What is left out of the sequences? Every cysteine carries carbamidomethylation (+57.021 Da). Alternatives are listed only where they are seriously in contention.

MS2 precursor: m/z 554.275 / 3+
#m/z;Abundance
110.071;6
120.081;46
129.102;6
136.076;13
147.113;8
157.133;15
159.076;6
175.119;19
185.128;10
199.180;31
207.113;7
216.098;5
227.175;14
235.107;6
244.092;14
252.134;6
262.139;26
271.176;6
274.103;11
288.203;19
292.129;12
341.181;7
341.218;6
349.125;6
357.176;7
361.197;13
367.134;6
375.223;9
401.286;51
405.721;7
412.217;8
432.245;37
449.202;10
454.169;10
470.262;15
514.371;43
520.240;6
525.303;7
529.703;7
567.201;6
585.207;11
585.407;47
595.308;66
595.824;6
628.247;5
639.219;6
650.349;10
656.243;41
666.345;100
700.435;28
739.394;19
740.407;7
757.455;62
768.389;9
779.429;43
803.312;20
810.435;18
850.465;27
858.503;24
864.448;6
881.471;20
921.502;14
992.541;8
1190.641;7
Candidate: NDHSMAFTGDALLIR
P(correct): 0.99
Modifications: none
Calculated monoisotopic mass: 1659.8039 Da
Backbone bonds with an ion: 12 of 14
Source protein: Persulfide dioxygenase ETHE1, mitochondrial (ETHE1, O95571)
Protein's organism: Homo sapiens
Residues the ladder does not order: N1-H3
Marked peaks: y(1) 175.119 | y(2) 288.203 | y(3) 401.286 | y(4) 514.371 | y(5) 585.407 | y(6) 700.435 | y(7) 757.455 | y(8) 858.503 | b(3) 367.134 | b(4) 454.169 | b(5) 585.207 | b(6) 656.243 | b(7) 803.312 | y(2)-NH3 271.176 | b(3)-H2O 349.125 | b(5)-H2O 567.201 | b(6)-NH3 639.219 | b(10)-H2O²⁺ 529.703 | a(6) 628.247 | AL-CO internal 157.133 | TG internal 159.076 | AL internal 185.128 | LL-CO internal 199.180 | LL internal 227.175 | GDA internal 244.092 | TGD internal 274.103 | GDAL internal 357.176 | immonium H 110.071 | immonium F 120.081

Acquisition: Biological source: Homo sapiens. Ions fragmented via HCD.